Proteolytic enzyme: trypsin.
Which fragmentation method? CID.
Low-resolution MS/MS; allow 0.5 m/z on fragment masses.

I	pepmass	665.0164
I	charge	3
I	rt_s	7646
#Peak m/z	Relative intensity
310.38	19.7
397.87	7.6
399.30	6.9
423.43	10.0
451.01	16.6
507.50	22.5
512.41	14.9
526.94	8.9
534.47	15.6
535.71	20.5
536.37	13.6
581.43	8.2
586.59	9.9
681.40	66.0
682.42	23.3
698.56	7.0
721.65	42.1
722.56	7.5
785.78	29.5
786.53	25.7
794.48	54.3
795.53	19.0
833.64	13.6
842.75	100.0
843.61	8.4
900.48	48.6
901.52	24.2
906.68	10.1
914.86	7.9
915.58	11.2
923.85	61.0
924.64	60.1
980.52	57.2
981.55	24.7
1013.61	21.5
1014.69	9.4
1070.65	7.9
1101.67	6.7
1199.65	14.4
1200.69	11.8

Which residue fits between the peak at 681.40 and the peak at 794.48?
The peaks are 113.08 apart, matching leucine or isoleucine (L/I) with residue mass 113.08.

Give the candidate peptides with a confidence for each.
RIELSWDLGELEEIYK
Assignment confidence: 0.99
Other possibilities: none found

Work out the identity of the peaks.
842.75 = b14++ | 681.40 = y5 | 923.85 = b15++ | 980.52 = y8 | 794.48 = y6 | 900.48 = b7 | 721.65 = b12++ | 785.78 = b13++ | 981.55 = y8 M+1 | 901.52 = b7 M+1 | 682.42 = y5 M+1 | 507.50 = b8++ | 1013.61 = b8 | 535.71 = b9++ | 310.38 = y2 | 795.53 = y6 M+1 | 451.01 = b7++ | 512.41 = b4 | 1199.65 = b10 | 833.64 = b14-H2O++ | 1200.69 = b10 M+1 | 423.43 = y3 | 1014.69 = b8 M+1 | 526.94 = b9-H2O++ | 581.43 = b5-H2O | 1070.65 = b9 | 397.87 = y6++ | 399.30 = b3

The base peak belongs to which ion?
m/z: 842.75 | Ion: b14++ | Description: the first 14 residues (RIELSWDLGELEEI), charge 2+

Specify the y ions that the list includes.
y2, y3, y5, y6 and y8.

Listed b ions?
b3, b4, b7, b8, b9, b10, b12, b13, b14 and b15.